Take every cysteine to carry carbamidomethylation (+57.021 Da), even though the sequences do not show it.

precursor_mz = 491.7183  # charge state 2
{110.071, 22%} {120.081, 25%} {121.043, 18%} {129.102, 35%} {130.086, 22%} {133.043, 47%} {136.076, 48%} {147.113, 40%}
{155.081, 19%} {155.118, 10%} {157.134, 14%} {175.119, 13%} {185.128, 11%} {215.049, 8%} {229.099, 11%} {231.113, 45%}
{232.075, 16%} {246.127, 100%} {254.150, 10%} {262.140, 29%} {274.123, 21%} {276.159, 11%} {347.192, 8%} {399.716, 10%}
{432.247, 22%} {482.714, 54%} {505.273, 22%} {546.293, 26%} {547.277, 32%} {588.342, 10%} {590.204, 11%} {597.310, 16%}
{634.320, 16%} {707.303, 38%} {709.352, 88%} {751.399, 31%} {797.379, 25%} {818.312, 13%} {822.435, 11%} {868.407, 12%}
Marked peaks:
ion	m/z
y1 +K	147.113
y2 +D	262.140
y4 +GI	432.247
y5 +D	547.277
y6 +C	707.303
y1-H2O	129.102
y1-NH3	130.086
b5-H2O	590.204
b7-H2O	818.312
precursor-H2O(2+)	482.714
imm(F)	120.081
imm(C(cam))	133.043
Peptide: QFCDGIDK (99%)
Modified residues: only the fixed ones | Monoisotopic mass: 981.4226 Da | Share of listed intensity explained: 36% | Backbone bonds with an ion: 5 of 7 | Protein: Pleckstrin homology-like domain family B member 2 (Phldb2, Q8K1N2) | Position in protein: 93-100 | Organism: Mus musculus | Precursor neutral mass: 981.422 Da | Order not fixed by the main ion series: Q1-F2, G5-I6

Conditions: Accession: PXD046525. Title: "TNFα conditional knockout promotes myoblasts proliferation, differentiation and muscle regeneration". The sample derives from Mus musculus. Sample details: material: primary myoblasts; genotype: floxed control (Tnf flox); time: 2 days differentiation; extract: nuclear protein fraction. Protein cleavage by trypsin. Fragmentation: HCD; instrument: Orbitrap Exploris 480.